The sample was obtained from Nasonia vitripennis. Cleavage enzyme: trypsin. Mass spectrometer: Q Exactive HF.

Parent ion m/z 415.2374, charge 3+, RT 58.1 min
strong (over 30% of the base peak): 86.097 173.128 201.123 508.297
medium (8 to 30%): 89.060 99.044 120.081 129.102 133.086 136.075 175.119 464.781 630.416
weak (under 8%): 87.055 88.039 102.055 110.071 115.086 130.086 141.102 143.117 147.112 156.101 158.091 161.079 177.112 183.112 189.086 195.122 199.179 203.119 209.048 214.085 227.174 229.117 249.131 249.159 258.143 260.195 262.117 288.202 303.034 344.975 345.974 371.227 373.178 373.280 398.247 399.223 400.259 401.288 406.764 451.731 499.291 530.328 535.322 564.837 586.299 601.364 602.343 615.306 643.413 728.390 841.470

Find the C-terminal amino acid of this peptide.
Arginine, R.

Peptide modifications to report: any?
No, none to report.

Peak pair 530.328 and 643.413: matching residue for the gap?
Subtraction gives 113.085, which matches the residue mass of leucine or isoleucine (L/I) (113.084).

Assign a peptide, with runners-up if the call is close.
DLSERIEILR [confident, 99%]

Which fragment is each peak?
y1 (175.119); y2 (288.202); y3 (401.288); y4 (530.328); y5 (643.413); y6++ (400.259); y7++ (464.781); y8++ (508.297); y9++ (564.837); b2 (229.117); y1-NH3 (158.091); y8-H2O++ (499.291); a1 (88.039); a2 (201.123); int. IL-CO (199.179); int. IL (227.174); imm(L/I) (86.097); imm(E) (102.055)